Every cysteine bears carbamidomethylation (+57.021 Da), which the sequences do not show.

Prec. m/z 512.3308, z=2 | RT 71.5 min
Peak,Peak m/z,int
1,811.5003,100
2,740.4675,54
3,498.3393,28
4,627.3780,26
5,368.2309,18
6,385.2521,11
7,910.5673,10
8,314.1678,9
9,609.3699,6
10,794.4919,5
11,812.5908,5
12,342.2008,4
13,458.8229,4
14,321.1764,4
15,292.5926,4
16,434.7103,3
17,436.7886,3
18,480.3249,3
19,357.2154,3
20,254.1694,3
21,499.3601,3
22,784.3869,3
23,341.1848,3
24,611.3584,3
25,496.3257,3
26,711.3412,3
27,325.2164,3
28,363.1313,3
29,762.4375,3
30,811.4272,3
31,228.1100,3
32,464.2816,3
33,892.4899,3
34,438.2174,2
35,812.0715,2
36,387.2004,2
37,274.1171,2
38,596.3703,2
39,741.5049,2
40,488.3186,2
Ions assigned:
385.2521: y3
498.3393: y4
627.3780: y5
740.4675: y6
811.5003: y7
910.5673: y8
368.2309: y3-NH3
480.3249: y4-H2O
609.3699: y5-H2O
314.1678: int(ALE)
Sequence: LVALEIPLR (prob. 99%)
Monoisotopic mass: 1022.6488 Da
Precursor mass error: -1.7 ppm
Bond coverage: 6 of 8
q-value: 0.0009
Precursor neutral mass: 1022.647 Da
Order not fixed by the main ion series: P7-R9

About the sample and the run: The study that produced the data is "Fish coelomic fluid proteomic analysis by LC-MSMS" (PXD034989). Proteins were proteolysed with trypsin. Measurements were performed with timsTOF Pro as the instrument.